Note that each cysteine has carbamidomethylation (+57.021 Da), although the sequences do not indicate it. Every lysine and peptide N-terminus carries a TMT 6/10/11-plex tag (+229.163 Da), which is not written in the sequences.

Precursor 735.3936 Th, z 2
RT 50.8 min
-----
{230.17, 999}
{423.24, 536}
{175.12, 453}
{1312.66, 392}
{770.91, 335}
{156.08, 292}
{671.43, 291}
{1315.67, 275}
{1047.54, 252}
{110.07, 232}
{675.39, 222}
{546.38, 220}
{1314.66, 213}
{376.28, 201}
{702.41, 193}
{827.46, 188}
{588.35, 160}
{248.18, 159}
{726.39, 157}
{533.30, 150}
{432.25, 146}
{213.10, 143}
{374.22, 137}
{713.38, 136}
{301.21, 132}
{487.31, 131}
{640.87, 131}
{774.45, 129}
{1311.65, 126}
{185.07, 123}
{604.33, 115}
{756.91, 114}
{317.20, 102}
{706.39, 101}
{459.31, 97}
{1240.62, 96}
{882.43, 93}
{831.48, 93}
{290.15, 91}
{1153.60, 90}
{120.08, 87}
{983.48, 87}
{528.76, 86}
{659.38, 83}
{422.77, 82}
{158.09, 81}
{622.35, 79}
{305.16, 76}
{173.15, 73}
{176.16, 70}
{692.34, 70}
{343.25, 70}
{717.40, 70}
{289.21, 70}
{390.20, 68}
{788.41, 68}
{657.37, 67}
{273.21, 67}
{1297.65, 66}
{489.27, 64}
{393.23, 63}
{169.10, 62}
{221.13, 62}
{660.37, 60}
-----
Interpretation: SGLTSVGTDTFR
Estimated probability: 0.99
Molecular formula: C60[13C]4H105N16[15N]O22
Calculated monoisotopic mass: 1468.7725 Da
Error: +0.1 ppm
Matched intensity: 40%
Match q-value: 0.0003
Measured neutral mass: 1468.773 Da
Assigned peaks: {"120.08": "immonium F", "158.09": "y1-NH3", "175.12": "y1", "230.17": "cleaved tag", "289.21": "a1", "305.16": "y2-NH3", "317.20": "b1", "374.22": "b2", "423.24": "y3", "459.31": "a3", "487.31": "b3", "588.35": "b4", "657.37": "b5-H2O", "675.39": "b5", "726.39": "precursor-H2O++", "774.45": "b6", "831.48": "b7", "882.43": "y8", "983.48": "y9", "1047.54": "b9"}

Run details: The study's record names Homo sapiens and Mus musculus. Proteins were proteolysed with trypsin. MS2 fragmentation method: HCD.